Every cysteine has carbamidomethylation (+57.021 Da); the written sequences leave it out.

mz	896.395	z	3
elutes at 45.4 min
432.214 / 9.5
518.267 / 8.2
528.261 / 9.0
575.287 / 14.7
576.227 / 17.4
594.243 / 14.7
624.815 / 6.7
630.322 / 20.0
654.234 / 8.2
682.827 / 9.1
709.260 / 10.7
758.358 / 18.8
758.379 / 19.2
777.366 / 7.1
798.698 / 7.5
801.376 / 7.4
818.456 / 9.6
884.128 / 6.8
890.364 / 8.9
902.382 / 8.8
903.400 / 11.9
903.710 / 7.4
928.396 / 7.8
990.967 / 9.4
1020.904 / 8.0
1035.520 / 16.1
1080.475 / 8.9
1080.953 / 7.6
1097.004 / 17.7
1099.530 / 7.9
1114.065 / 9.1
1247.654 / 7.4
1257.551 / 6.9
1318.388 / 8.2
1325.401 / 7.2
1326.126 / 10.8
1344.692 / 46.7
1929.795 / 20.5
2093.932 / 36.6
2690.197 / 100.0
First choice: YDDTVDTYNFAPVNYIQTPQER with a potassium ion in place of a proton (+37.956 Da) (unlocalised)
How sure: low, 40%
Close rivals: none
Interpreted peaks:
432.214 / 9.5 "n/a"
518.267 / 8.2 "n/a"
528.261 / 9.0 "n/a"
575.287 / 14.7 "n/a"
576.227 / 17.4 "b5-H2O"
594.243 / 14.7 "b5"
624.815 / 6.7 "n/a"
630.322 / 20.0 "y5"
654.234 / 8.2 "n/a"
682.827 / 9.1 "n/a"
709.260 / 10.7 "n/a"
758.358 / 18.8 "n/a"
758.379 / 19.2 "y6"
777.366 / 7.1 "n/a"
798.698 / 7.5 "n/a"
801.376 / 7.4 "n/a"
818.456 / 9.6 "n/a"
884.128 / 6.8 "n/a"
890.364 / 8.9 "n/a"
902.382 / 8.8 "n/a"
903.400 / 11.9 "n/a"
903.710 / 7.4 "n/a"
928.396 / 7.8 "n/a"
990.967 / 9.4 "n/a"
1020.904 / 8.0 "n/a"
1035.520 / 16.1 "n/a"
1080.475 / 8.9 "n/a"
1080.953 / 7.6 "n/a"
1097.004 / 17.7 "y18++"
1099.530 / 7.9 "n/a"
1114.065 / 9.1 "n/a"
1247.654 / 7.4 "n/a"
1257.551 / 6.9 "n/a"
1318.388 / 8.2 "n/a"
1325.401 / 7.2 "n/a"
1326.126 / 10.8 "n/a"
1344.692 / 46.7 "y11"
1929.795 / 20.5 "b16"
2093.932 / 36.6 "y17"
2690.197 / 100.0 "n/a"

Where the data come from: Derived from Caulobacter vibrioides NA1000. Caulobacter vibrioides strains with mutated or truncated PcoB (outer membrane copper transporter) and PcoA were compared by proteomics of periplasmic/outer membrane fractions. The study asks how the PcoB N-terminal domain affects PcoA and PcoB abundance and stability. The peptides result from digestion with trypsin. Measured on timsTOF Pro.